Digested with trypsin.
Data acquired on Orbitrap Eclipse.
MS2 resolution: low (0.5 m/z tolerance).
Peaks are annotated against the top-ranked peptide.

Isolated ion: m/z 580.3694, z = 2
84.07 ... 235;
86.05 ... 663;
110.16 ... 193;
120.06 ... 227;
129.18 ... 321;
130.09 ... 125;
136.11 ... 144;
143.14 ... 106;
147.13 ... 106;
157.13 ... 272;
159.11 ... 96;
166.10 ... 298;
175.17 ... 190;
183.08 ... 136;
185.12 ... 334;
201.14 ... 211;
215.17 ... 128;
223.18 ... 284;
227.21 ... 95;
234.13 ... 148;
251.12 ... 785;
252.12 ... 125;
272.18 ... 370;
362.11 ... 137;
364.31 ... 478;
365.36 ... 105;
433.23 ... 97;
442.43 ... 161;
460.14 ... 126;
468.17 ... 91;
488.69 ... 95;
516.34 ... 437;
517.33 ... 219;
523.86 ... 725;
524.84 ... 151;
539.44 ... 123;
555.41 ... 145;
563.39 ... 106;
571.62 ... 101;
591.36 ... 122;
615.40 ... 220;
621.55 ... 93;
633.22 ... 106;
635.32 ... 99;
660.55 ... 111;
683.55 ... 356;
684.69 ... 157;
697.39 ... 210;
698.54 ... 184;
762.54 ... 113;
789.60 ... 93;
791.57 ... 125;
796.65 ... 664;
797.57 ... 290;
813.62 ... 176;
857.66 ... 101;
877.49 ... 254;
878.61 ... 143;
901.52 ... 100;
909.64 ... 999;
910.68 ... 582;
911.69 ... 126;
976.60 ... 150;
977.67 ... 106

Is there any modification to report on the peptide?
Modifications to report: none.

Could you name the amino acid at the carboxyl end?
Arginine, i.e. R.

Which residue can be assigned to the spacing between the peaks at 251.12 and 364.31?
The gap is 113.19, which matches leucine or isoleucine (L/I), residue mass 113.08.

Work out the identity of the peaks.
* 175.17 = y1 +R
* 272.18 = y2 +P
* 442.43 = y4 +AV
* 555.41 = y5 +L
* 683.55 = y6 +Q
* 796.65 = y7 +L
* 909.64 = y8 +L
* 523.86 = y9^2+ +H
* 251.12 = b2 +IH
* 364.31 = b3 +L
* 789.60 = b7
* 157.13 = y1-18
* 223.18 = a2
* 571.62 = precursor-18^2+
* 110.16 = imm. H
* 365.36 = b3 isotope
* 684.69 = y6 isotope
* 797.57 = y7 isotope
* 910.68 = y8 isotope

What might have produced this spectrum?
IHLLQLAVPR (99%)

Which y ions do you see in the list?
y1, y2, y4, y5, y6, y7, y8 and y9.

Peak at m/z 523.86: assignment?
The ion at m/z 523.86 is y9^2+, corresponding to the last 9 residues (HLLQLAVPR), charge 2+.